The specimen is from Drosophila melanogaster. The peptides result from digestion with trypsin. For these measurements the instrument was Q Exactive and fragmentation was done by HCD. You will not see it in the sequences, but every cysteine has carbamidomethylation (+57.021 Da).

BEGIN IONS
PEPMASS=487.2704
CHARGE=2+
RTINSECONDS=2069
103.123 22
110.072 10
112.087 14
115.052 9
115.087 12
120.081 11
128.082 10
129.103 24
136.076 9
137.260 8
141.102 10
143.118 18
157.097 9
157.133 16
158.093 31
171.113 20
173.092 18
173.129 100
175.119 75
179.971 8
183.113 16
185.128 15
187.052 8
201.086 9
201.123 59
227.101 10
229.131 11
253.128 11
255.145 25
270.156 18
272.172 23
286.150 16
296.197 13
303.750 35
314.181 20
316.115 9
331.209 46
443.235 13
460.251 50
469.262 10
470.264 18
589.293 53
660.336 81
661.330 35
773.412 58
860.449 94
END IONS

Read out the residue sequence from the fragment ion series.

In neutral form, the 2+ precursor at m/z 487.2704 has a mass of 972.526 Da.

With water plus a proton (19.018) as the starting point, the y ladder from the C-terminus reads:
y1 175.119: +156.101 = R
y? 331.209: +156.090 = a gap (could be R, or G + V, in either order)
y? 460.251: +129.042 = E
y? 589.293: +129.042 = E
y? 660.336: +71.043 = A
y? 773.412: +113.076 = L/I
y? 860.449: +87.037 = S
How far from the last y ion to MH+? 113.08 = L/I

That gives LSLAEE{156.090}R; these steps do not settle the rest. Mass does not tell L from I, so L stands for either.

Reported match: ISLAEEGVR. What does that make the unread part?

156.090: GV, 156.090 by calculation
Calculated mass 972.524 Da; observed 972.526 Da.

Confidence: near certain
Identified fragments:
m/z 173.13: a2
m/z 860.45: y8
m/z 660.34: y6
m/z 175.12: y1
m/z 201.12: b2
m/z 773.41: y7
m/z 589.29: y5
m/z 460.25: y4
m/z 331.21: y3
m/z 158.09: y1-17
m/z 129.10: int GV-28
m/z 314.18: y3-17
m/z 173.09: int AE-28
m/z 183.11: b2-18
m/z 157.13: int LA-28
m/z 185.13: int LA
m/z 112.09: Imm-R-17
m/z 296.20: b3-18
m/z 157.10: int GV
m/z 201.09: int AE
m/z 316.12: int EEG